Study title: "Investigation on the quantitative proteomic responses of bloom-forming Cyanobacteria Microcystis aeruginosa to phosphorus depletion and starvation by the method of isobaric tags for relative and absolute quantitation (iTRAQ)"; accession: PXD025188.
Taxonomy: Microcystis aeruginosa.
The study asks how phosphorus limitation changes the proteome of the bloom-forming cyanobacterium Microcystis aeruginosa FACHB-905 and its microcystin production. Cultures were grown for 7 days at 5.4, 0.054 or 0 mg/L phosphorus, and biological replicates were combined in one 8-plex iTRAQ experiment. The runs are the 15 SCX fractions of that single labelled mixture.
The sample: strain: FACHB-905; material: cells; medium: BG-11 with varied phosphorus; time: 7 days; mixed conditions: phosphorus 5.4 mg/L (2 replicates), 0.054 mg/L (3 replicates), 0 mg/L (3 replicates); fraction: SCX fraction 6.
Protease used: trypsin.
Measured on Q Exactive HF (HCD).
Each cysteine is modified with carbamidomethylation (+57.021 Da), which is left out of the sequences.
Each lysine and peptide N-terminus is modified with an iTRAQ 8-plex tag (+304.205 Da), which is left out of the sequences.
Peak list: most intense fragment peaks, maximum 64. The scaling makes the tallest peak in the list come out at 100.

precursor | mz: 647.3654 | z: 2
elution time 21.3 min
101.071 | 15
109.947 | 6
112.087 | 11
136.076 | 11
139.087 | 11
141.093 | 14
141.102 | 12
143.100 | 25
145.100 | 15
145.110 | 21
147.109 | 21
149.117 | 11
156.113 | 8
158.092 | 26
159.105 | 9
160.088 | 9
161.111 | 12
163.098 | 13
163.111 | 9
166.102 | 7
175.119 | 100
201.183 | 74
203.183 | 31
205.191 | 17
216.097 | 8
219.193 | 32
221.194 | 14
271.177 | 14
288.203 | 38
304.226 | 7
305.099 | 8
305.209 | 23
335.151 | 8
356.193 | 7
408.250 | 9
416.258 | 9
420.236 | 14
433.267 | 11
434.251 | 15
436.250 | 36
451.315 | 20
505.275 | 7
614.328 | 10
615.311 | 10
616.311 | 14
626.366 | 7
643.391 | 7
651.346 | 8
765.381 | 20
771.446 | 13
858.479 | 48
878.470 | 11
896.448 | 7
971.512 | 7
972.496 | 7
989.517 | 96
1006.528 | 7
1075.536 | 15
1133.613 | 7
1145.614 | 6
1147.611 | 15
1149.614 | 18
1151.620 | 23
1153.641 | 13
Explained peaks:
mz,ion
175.119,y1 +R
288.203,y2 +L
416.258,y3 +Q
643.391,y5 +NL
771.446,y6 +Q
858.479,y7 +S
436.250,b1 +M
651.346,b3 +SQ
765.381,b4 +N
878.470,b5 +L
1006.528,b6 +Q
158.092,y1-NH3
271.177,y2-NH3
626.366,y5-NH3
505.275,b2-H2O
216.097,internal SQ
356.193,internal QNL
101.071,imm Q
112.087,imm R-NH3
Candidate sequences:
1) MSQNLQLR - 0.99
Matched intensity: 34%
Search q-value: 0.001
Protein match: Aspartate--tRNA(Asp/Asn) ligase (aspS, B0JNW9)
Location: 140-147
Taxon: Microcystis aeruginosa